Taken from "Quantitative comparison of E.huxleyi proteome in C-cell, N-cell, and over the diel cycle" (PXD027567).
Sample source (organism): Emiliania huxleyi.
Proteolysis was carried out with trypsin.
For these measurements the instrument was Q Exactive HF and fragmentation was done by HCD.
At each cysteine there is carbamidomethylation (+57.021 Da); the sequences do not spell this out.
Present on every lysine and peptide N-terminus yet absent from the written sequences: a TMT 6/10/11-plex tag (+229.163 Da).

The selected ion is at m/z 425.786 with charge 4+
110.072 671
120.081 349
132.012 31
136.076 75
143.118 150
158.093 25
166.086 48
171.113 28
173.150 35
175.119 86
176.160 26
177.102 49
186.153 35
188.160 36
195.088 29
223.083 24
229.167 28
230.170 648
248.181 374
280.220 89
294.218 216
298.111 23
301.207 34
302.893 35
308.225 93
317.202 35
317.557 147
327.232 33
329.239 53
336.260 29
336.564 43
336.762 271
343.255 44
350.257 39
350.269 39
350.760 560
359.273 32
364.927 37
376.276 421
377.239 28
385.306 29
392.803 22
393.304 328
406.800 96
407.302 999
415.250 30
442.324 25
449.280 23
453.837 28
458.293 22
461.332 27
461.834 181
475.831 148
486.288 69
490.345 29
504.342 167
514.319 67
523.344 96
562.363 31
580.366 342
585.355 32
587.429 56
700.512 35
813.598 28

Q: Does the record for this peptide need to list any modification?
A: No reportable modification.

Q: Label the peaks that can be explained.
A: y1 (376.276), y2 (523.344), y3 (580.366), b1 (587.429), b1(2+) (294.218), b2 (700.512), b2(2+) (350.760), b3 (813.598), b3(2+) (407.302), b4(2+) (475.831), b4(3+) (317.557), b5(2+) (504.342), b5(3+) (336.564), internal-GI-CO (143.118), internal-GI (171.113), internal-HG (195.088), imm H (110.072), imm F (120.081), tag ion (230.170)

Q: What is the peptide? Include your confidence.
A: KLLHGIGFK
Posterior probability: 99%

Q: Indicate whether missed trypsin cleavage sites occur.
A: No cut occurred after K1, so the count is 1.

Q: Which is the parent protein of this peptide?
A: 60S ribosomal protein L31 (EHUX00137_LOCUS3012, A0A7S3RJ13), residues 131 to 139 (shared; other genes: 1).

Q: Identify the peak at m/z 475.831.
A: m/z 475.831 is due to b4(2+), that is, the first 4 residues (KLLH), charge 2+.

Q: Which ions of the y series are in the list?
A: y1, y2 and y3.